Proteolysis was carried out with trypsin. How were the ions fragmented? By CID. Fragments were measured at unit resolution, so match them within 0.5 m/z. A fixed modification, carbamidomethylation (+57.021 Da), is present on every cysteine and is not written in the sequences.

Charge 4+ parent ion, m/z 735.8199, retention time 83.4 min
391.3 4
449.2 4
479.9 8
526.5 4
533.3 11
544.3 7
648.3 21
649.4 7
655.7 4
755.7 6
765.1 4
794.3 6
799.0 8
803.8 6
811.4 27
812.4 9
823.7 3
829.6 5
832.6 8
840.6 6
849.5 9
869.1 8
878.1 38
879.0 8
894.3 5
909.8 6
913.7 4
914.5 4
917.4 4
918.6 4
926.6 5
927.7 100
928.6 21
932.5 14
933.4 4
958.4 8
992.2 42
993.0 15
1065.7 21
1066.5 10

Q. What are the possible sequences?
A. KFDPADPYSTSHYSTGVEM[+15.9949]YDSQGNK [confident]

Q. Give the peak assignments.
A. 391.3 (b3), 479.9 (y8++), 533.3 (y5), 544.3 (y9++), 648.3 (y6), 649.4 (y6 13C), 794.3 (y7-NH3), 799.0 (b14++), 811.4 (y7), 812.4 (y7 13C), 849.5 (b15++), 878.1 (b16++), 917.4 (b8-NH3), 927.7 (b17++), 958.4 (y8), 992.2 (b18++), 1065.7 (b19++)

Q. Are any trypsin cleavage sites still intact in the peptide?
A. No cut occurred after K1, so the count is 1.

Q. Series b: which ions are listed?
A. b3, b14, b15, b16, b17, b18 and b19.

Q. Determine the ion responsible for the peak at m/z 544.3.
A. The identity of the m/z 544.3 peak is y9++: the last 9 residues (EMYDSQGNK), charge 2+.